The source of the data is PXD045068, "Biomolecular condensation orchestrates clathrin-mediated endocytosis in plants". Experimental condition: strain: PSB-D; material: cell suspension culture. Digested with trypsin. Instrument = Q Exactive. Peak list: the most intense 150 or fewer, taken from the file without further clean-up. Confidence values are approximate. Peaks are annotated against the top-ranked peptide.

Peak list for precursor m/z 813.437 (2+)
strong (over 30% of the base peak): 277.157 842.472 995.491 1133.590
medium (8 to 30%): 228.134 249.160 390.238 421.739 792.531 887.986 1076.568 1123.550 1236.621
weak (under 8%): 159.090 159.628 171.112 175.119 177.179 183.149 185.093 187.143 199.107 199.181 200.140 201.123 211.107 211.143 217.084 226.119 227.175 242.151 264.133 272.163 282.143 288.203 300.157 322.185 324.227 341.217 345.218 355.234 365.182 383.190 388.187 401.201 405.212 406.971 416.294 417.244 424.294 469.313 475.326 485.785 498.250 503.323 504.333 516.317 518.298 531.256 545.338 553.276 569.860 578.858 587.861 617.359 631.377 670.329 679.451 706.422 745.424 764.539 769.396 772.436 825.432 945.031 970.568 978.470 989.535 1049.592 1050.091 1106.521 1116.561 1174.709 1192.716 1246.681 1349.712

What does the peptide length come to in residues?
Peptide length = 13 residues.

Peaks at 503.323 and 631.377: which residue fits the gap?
The step is 128.054; glutamine (Q) has residue mass 128.059 and matches it.

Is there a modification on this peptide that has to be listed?
None.

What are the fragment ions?
y1	175.119
y2	322.185
y5	670.329
y6	769.396
y8	995.491
y8(2+)	498.250
y9	1123.550
y10	1236.621
y11	1349.712
b2	277.157
b3	390.238
b4	503.323
b5	631.377
y8-NH3	978.470
y9-NH3	1106.521
y9-H2O(2+)	553.276
a2	249.160
a4	475.326
int(LL-CO)	199.181
int(QP)	226.119
int(LL)	227.175
int(LQ)	242.151
int(LLQ)	355.234

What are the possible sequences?
YLLLQPEVFSNFR 0.99
Probably mixed in: KLNLPILPTTTIGSFPQTVELR/3 at m/z 813.47, with y2 288.203, y3 417.244, b4 469.313, y5 617.359, b6 679.451, b7 792.531, y7 842.472, y8 989.535, y9 1076.568, y10 1133.590, y11 1246.681